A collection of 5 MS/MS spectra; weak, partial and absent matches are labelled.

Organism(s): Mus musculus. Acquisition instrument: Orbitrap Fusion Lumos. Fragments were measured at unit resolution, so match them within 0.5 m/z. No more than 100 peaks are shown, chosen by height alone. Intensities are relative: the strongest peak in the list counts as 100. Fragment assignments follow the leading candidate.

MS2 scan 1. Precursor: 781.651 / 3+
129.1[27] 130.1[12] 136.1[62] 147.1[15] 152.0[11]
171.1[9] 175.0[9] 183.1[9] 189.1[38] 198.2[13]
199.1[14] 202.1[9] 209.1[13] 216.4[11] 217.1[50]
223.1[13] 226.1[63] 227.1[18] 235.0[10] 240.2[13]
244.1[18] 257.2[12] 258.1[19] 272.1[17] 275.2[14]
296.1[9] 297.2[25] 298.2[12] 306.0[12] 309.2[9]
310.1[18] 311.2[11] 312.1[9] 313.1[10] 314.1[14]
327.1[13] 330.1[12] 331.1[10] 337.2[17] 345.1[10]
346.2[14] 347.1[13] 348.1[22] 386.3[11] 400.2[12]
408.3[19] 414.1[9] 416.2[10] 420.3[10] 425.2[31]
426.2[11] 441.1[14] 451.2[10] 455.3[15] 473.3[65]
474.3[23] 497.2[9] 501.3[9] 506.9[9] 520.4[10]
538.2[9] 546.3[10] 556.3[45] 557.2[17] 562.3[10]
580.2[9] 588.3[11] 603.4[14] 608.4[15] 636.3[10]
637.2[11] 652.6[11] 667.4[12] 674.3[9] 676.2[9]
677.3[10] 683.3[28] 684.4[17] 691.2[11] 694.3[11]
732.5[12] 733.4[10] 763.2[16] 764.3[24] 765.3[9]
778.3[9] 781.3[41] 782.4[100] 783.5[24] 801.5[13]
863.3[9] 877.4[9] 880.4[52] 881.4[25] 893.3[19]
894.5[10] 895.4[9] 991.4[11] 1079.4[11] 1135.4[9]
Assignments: none
Proposed sequence: no confident match

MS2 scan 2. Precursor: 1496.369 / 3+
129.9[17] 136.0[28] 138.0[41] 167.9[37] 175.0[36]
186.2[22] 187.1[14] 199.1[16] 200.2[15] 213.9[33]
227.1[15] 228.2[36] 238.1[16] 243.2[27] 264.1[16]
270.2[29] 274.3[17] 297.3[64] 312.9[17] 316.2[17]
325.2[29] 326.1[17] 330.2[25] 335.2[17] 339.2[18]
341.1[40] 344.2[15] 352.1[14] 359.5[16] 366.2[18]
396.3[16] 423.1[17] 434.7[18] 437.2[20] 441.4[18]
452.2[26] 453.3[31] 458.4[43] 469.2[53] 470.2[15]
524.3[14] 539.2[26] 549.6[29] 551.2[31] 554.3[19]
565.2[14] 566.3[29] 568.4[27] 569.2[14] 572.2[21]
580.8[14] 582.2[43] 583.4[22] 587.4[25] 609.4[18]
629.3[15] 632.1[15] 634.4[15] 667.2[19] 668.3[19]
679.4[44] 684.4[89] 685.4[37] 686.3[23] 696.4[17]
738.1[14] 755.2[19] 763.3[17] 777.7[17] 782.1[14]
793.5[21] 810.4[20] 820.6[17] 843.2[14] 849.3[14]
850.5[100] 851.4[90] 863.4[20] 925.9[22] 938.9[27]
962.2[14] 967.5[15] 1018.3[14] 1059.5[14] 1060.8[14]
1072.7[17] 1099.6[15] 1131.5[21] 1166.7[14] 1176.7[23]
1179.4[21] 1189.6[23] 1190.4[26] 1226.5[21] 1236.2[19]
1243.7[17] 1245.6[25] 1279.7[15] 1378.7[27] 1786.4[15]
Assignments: none
Proposed sequence: unknown

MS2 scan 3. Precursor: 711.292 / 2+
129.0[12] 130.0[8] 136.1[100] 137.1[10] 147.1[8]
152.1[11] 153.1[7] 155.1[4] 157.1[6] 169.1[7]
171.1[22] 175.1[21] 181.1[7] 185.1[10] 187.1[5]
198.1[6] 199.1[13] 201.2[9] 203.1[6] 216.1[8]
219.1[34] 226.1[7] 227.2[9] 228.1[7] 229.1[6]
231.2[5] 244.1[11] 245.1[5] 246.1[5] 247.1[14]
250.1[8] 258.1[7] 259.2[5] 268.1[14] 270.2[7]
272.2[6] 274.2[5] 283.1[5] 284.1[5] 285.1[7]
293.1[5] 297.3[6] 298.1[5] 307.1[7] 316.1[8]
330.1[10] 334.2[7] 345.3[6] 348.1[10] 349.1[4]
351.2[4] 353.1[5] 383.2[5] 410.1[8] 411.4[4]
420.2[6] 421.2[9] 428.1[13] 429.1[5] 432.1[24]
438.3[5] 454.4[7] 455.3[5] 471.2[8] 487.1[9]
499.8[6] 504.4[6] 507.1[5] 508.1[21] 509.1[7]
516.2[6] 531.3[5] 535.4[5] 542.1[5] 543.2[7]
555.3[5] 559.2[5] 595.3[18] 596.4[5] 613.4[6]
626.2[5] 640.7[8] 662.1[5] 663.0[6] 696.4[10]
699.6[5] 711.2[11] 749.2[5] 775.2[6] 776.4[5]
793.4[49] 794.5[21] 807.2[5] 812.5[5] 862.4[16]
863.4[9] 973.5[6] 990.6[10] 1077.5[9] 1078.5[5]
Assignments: y1 175.1; y2 274.2; y3 421.2; y4 508.1; y5 595.3; y6 696.4; y7 793.4; b2 247.1; b3 334.2; y1-H2O 157.1; y8-H3PO4 862.4; y9-H3PO4 990.6; y10-H3PO4 1077.5; b3-H2O 316.1; b5-H3PO4 531.3; a2 219.1; y4 13C 509.1; y5 13C 596.4; y7 13C 794.5; y8-H3PO4 13C 863.4; y10-H3PO4 13C 1078.5
Proposed sequence: DMSQS[Phospho]PTSSFVR (probable, 90%); DMS[Phospho]QSPTSSFVR (outside chance, 5%)

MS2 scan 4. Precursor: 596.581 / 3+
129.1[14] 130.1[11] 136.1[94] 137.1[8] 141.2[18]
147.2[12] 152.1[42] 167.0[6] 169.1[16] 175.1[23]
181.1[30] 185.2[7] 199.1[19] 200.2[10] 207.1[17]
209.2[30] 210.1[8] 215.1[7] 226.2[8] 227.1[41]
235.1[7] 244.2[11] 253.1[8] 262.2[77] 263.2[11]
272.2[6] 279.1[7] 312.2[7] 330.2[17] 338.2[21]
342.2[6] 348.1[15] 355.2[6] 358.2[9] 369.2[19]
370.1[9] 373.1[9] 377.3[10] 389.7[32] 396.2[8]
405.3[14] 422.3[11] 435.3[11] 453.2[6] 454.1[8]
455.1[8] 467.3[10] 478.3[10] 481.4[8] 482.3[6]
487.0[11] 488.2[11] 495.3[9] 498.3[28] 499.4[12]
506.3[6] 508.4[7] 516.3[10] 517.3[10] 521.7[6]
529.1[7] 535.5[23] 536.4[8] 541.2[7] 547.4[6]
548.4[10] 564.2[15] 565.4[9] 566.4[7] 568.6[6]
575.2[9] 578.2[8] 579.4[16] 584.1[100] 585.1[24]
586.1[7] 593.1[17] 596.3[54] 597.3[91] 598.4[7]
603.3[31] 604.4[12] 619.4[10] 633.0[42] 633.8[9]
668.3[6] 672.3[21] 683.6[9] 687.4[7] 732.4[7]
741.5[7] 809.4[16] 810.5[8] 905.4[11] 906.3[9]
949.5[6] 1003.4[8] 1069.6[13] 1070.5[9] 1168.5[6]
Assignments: y1 175.1; y2 262.2; y3 377.3; y5 603.3; y7(2+) 454.1; y10(2+) 633.0; b2 227.1; b4 453.2; y2-H2O 244.2; y6-H3PO4 672.3; y7-H3PO4 809.4; y7-H3PO4(2+) 405.3; y8-H3PO4(2+) 487.0; y9-H3PO4 1069.6; y11-H3PO4(2+) 619.4; y13-H3PO4(2+) 732.4; b2-H2O 209.2; b3-H2O 338.2; b4-H2O 435.3; a2 199.1; y10-H3PO4(3+) or y9(3+) 389.7; y9-H3PO4(2+) or y8(2+) 535.5; y9(2+) or y10-H3PO4(2+) 584.1; b11-H3PO4(2+) or b10(2+) 593.1; p-H3PO4(3+) 564.2; imm(Y) 136.1; y5 13C 604.4; y7-H3PO4 13C 810.5
Proposed sequence: EPEPAPPYHS[Phospho]PEDSR (secure, 99%)

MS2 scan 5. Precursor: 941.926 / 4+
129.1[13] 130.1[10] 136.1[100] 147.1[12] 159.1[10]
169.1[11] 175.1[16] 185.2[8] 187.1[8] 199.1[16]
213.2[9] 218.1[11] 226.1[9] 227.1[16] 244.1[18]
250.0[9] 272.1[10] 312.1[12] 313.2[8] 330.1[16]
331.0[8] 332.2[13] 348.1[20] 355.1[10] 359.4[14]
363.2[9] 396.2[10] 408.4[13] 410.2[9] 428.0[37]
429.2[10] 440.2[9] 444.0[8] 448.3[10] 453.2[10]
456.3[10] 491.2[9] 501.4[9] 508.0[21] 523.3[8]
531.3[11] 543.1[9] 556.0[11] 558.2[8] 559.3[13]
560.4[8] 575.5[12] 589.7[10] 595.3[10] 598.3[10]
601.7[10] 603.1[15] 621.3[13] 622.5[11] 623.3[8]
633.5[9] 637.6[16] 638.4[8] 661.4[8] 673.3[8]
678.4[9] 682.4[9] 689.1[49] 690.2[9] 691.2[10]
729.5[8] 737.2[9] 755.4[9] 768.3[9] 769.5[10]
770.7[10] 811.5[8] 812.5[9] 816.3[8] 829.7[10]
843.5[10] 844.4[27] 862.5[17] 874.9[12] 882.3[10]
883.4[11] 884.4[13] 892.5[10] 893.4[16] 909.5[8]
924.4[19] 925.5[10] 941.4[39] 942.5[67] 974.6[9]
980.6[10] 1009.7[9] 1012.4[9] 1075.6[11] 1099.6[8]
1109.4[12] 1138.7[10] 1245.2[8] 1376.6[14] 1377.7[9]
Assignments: none
Proposed sequence: no peptide assigned